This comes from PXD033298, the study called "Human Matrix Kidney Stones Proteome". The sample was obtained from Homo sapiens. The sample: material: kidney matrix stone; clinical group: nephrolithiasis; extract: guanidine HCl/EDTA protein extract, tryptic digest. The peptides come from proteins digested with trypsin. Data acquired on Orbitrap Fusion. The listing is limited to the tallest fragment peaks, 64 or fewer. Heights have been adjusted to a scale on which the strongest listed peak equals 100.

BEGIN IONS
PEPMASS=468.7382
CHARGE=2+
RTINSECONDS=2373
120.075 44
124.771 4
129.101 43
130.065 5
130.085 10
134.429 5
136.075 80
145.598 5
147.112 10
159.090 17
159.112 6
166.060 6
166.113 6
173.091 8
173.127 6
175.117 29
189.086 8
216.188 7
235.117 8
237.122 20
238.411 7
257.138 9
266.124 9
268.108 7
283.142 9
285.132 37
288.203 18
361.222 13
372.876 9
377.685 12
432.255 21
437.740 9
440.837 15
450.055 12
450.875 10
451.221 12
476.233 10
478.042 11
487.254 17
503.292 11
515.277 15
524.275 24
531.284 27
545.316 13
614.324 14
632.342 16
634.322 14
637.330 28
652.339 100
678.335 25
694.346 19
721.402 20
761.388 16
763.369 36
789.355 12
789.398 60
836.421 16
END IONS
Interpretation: FHQYSVR
How sure: confident
Precursor error: +0.5 ppm
Intensity explained: 35%
Cleavages seen: 5 of 6
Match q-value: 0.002
Source protein: Protein S100-A12 (S100A12, P80511)
Location: 15-21
Stretches of unproven order: S5-V6
Peak assignments:
136.075: Imm-Y
175.117: y1
257.138: a2
285.132: b2
361.222: y3
524.275: y4
634.322: y5-H2O
652.339: y5
789.398: y6